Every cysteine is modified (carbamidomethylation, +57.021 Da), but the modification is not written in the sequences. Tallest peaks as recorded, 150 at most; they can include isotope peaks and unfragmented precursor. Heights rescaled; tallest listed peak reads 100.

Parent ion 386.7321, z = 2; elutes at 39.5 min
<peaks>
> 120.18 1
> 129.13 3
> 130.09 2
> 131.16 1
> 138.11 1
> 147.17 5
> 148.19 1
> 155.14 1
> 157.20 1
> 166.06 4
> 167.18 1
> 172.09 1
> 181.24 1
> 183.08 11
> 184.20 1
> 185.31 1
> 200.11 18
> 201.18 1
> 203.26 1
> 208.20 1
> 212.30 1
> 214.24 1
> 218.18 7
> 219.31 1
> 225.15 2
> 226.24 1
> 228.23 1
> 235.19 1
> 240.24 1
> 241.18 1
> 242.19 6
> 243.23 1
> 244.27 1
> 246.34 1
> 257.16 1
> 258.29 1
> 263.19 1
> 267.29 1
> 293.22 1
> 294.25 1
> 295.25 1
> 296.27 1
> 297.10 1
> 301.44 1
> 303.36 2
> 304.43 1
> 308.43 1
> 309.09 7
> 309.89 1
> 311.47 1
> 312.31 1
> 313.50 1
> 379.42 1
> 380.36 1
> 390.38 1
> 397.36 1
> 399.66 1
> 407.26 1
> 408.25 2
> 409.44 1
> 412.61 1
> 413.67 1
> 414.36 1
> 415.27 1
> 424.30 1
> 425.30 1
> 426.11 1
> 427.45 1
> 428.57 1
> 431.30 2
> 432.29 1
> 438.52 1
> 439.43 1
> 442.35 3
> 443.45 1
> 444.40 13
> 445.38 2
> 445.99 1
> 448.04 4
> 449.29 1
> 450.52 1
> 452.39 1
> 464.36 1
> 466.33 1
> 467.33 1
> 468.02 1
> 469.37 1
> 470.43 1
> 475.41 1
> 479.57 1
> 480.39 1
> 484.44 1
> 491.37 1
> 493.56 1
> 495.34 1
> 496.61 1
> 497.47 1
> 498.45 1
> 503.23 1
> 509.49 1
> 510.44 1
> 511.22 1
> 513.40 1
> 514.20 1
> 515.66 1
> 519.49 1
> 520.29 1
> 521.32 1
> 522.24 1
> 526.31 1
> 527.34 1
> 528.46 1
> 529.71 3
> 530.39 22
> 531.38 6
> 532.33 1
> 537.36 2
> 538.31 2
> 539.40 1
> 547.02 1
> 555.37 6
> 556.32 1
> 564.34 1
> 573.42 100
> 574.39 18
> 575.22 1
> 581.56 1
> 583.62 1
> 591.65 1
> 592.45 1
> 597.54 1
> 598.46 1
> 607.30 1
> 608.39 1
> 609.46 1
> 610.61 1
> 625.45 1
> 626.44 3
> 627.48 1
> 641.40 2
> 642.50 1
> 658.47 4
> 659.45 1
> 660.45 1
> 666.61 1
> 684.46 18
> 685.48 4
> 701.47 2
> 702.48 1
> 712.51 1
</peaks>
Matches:
  AQELLAK 98%
Chemical formula: C34H61N9O11 | Calculated mass: 771.4491 Da | Precursor error: +0.8 ppm | Explained intensity: 63% | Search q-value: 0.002 | Measured neutral mass: 771.450 Da | Order taken from the database: none
Assigned peaks: 129.13 y1-H2O, 147.17 y1, 183.08 b2-NH3, 200.11 b2, 218.18 y2, 442.35 b4, 443.45 b4 isotope, 444.40 y4, 445.38 y4 isotope, 573.42 y5, 574.39 y5 isotope, 626.44 b6, 627.48 b6 isotope, 684.46 y6-NH3, 685.48 y6-NH3 isotope, 701.47 y6, 702.48 y6 isotope

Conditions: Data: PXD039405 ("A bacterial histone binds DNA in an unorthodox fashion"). Recorded for this sample: organism: Bdellovibrio bacteriovorus; material: cells; extract: sucrose gradient top fraction (soluble cytosolic proteins); method: LTQ Orbitrap Velos, CID, 120 min stepped gradient. The proteins had been digested by trypsin. Precursor fragmentation: CID. Expect fragment mass errors of up to 0.5 m/z.